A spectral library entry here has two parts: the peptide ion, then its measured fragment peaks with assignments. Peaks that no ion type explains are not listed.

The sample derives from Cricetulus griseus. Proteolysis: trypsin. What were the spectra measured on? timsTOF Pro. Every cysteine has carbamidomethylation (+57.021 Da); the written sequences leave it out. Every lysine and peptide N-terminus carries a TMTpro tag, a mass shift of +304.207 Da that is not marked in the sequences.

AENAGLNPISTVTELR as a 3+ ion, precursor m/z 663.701
[175.121, 37%] y1
[189.088, 13%] internal ST
[288.203, 6%] y2
[376.251, 11%] b1
[505.291, 24%] b2
[518.285, 11%] y4
[617.357, 9%] y5
[619.336, 58%] b3
[690.371, 22%] b4
[718.403, 22%] y6
[730.369, 9%] b5-NH3
[747.393, 100%] b5
[787.433, 5%] y7-H2O
[805.441, 86%] y7
[832.483, 5%] a6
[860.479, 20%] b6
[918.533, 16%] y8
[957.491, 7%] b7-NH3
[974.522, 22%] b7
[1015.577, 53%] y9
[1129.616, 10%] y10
Confidence: 99%

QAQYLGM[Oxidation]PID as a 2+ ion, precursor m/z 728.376
[136.077, 100%] imm. Y
[344.184, 23%] y3
[405.276, 9%] a1
[433.275, 19%] b1
[504.309, 18%] b2
[604.383, 13%] a3
[632.363, 89%] b3
[767.436, 18%] a4
[795.434, 86%] b4
[880.516, 9%] a5
[908.512, 23%] b5
[965.538, 65%] b6
[1048.575, 13%] b7-CH4SO
[1112.573, 16%] b7
Confidence: 99%